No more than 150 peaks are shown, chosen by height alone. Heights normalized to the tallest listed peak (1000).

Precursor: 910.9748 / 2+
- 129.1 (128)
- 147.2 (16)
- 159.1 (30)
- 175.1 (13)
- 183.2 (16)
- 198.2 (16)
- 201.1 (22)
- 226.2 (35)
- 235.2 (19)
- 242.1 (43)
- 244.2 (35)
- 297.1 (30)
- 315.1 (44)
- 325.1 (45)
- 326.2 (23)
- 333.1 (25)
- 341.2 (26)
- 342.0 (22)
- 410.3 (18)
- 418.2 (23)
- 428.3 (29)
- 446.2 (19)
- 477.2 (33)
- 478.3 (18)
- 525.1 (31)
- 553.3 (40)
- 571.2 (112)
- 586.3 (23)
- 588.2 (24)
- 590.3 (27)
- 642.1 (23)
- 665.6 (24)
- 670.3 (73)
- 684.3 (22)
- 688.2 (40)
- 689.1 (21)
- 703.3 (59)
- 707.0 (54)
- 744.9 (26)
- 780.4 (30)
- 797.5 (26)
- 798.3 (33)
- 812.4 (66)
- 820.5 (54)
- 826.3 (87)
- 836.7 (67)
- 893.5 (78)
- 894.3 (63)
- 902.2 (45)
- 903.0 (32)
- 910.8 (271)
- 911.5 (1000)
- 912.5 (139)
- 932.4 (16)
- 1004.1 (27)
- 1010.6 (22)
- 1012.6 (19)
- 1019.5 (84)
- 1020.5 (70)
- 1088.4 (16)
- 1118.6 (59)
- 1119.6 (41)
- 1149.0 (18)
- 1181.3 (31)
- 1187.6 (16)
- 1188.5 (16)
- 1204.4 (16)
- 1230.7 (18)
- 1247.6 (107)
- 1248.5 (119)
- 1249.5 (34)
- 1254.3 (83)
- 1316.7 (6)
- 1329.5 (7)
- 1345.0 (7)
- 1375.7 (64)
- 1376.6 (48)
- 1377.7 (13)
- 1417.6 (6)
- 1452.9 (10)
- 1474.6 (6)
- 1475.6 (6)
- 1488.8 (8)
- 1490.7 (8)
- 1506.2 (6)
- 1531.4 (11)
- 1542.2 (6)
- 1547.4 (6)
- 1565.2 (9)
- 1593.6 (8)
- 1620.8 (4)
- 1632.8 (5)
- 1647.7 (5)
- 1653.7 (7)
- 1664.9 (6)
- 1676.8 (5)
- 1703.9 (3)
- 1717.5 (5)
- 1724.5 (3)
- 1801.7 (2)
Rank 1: SASSLKEVSDNLLTNSR
Assignment confidence: moderate, 70%
Other contenders: SASSLKEVSDNILTNSR (very low, 25%)
Precursor neutral mass: 1819.935 Da
Assignments (first sequence): [(1247.6, "y11+"), (1019.5, "y9+"), (1375.7, "y12+"), (1118.6, "y10+"), (1376.6, "y12+ M+1"), (902.2, "precursor-H2O++"), (315.1, "b4-H2O+"), (1119.6, "y10+ M+1"), (688.2, "y12++"), (244.2, "y2-H2O+"), (477.2, "y4+"), (159.1, "b2+"), (780.4, "b15++"), (428.3, "b5-H2O+"), (590.3, "y5+"), (744.9, "y13++"), (333.1, "b4+"), (418.2, "a5+"), (446.2, "b5+"), (932.4, "y8+"), (175.1, "y1+"), (1488.8, "y13+"), (1316.7, "a13+"), (1417.6, "a14+")]

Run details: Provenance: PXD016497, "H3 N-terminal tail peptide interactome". The material is from Xenopus laevis. The sample: material: egg extract; extract: biotinylated H3.3 N-terminal tail peptide pull-down, streptavidin beads. The digesting enzyme was trypsin. MS2 spectra: HCD, acquired on Orbitrap Fusion. Fragment m/z values are accurate only to about 0.5.